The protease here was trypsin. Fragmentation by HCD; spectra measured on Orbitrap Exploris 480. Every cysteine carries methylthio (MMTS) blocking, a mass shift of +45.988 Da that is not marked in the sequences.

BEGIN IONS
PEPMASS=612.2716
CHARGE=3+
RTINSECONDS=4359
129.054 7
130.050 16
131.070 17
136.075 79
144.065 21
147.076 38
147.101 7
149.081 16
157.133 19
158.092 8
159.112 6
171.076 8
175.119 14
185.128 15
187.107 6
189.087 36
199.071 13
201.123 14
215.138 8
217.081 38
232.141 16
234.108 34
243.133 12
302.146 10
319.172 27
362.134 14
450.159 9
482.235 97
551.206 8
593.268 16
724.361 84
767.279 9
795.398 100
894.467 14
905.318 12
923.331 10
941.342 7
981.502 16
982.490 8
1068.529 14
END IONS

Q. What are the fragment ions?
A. [(795.40, "y7"), (482.24, "y4"), (724.36, "y6"), (136.08, "Imm-Y"), (217.08, "b2"), (189.09, "a2"), (319.17, "y3"), (157.13, "int. AL-CO"), (593.27, "y5-H2O"), (232.14, "y2"), (981.50, "y9"), (185.13, "int. AL"), (1068.53, "y10"), (175.12, "y1"), (894.47, "y8"), (362.13, "b3-H2O"), (199.07, "b2-H2O"), (243.13, "int. LE"), (923.33, "b9-H2O"), (302.15, "y3-NH3"), (450.16, "int. YGND"), (767.28, "b7"), (158.09, "y1-NH3"), (551.21, "b5"), (215.14, "int. LE-CO"), (941.34, "b9"), (159.11, "int. SV-CO"), (187.11, "int. SV")]

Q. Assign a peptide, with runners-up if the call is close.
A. DTYGNDTSSVALEYSGR - 99%

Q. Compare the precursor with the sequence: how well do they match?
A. Referenced to the computed m/z of 612.2745, the error is -4.8 ppm.